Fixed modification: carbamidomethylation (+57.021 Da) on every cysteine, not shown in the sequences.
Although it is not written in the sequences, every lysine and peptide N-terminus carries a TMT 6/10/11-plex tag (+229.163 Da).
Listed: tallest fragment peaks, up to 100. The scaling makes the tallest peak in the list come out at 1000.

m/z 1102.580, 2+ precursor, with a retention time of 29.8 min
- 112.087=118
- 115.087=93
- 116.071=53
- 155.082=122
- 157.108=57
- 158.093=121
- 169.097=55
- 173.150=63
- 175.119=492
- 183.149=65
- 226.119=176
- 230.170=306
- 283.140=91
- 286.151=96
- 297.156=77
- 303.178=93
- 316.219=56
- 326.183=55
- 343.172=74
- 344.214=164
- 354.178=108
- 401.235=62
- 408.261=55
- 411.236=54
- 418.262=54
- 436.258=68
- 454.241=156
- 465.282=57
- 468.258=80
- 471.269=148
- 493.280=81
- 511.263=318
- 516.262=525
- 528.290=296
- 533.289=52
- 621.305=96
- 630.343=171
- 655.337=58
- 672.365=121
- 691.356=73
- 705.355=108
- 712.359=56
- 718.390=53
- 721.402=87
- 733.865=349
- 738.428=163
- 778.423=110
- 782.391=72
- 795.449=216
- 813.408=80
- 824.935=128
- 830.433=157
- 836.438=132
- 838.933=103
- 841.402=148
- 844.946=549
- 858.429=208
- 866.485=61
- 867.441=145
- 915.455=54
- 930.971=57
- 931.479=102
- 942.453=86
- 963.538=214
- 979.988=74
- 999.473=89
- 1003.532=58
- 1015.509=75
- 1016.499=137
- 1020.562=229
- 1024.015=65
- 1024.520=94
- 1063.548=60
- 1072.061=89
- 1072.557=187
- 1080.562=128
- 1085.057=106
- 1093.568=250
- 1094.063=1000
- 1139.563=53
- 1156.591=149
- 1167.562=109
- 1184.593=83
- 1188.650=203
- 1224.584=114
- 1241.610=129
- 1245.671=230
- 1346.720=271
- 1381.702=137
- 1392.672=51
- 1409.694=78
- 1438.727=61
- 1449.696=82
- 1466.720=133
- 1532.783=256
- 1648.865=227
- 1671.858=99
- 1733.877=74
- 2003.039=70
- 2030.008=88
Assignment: NGDRGETGPAGPAGPIGPAGAR, probability 0.99
Molecular formula: C89[13C]4H151N30[15N]O31 | Cleavages seen: 17 of 21 | Source protein: Collagen alpha-1(I) chain (Col1a1, P11087) | Organism: Mus musculus | Neutral mass: 2203.145 Da | Residues the ladder does not order: G5-E6, P9-A10, P18-A19, G20-A21
Peak labels: 175.119 is y_1+, 303.178 is y_3+, 471.269 is y_5+, 528.290 is y_6+, 738.428 is y_8+, 795.449 is y_9+, 866.485 is y_10+, 963.538 is y_11+, 1020.562 is y_12+, 1188.650 is y_14+, 1245.671 is y_15+, 1346.720 is y_16+, 1532.783 is y_18+, 844.946 is y_19++, 930.971 is y_21++, 344.214 is b_1+, 401.235 is b_2+, 516.262 is b_3+, 672.365 is b_4+, 858.429 is b_6+, 1016.499 is b_8+, 1184.593 is b_10+, 1241.610 is b_11+, 621.305 is b_11++, 1409.694 is b_13+, 705.355 is b_13++, 1466.720 is b_14+, 733.865 is b_14++, 782.391 is b_15++, 838.933 is b_16++, 1733.877 is b_17+, 867.441 is b_17++, 1015.509 is b_21++, 157.108 is y_1-H2O+, 158.093 is y_1-NH3+, 286.151 is y_3-NH3+, 454.241 is y_5-NH3+, 511.263 is y_6-NH3+, 721.402 is y_8-NH3+, 778.423 is y_9-NH3+, 1003.532 is y_12-NH3+, 1671.858 is y_19-NH3+, 836.438 is y_19-NH3++, 655.337 is b_4-NH3+, 712.359 is b_5-NH3+, 841.402 is b_6-NH3+, 942.453 is b_7-NH3+, 999.473 is b_8-NH3+, 1167.562 is b_10-NH3+, 1224.584 is b_11-NH3+, 1392.672 is b_13-NH3+, 1449.696 is b_14-NH3+, 316.219 is a_1+, 830.433 is a_6+, 1156.591 is a_10+, 1381.702 is a_13+, 1438.727 is a_14+, 1093.568 is precursor-H2O++, 1094.063 is precursor-NH3++, 155.082 is GP internal, 169.097 is PA internal, 226.119 is GPA internal, 283.140 is GPAG internal, 297.156 is AGPA internal, 343.172 is RGE internal, 436.258 is PAGPI internal, 493.280 is PAGPIG internal, 112.087 is immonium R-NH3, 230.170 is whole tag, 931.479 is y_21++ M+1

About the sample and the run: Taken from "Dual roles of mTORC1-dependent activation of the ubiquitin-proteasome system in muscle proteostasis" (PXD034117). The origin of the sample is Mus musculus. Recorded for this sample: material: skeletal muscle. Digestion of the proteins employed trypsin. Which instrument? Q Exactive HF.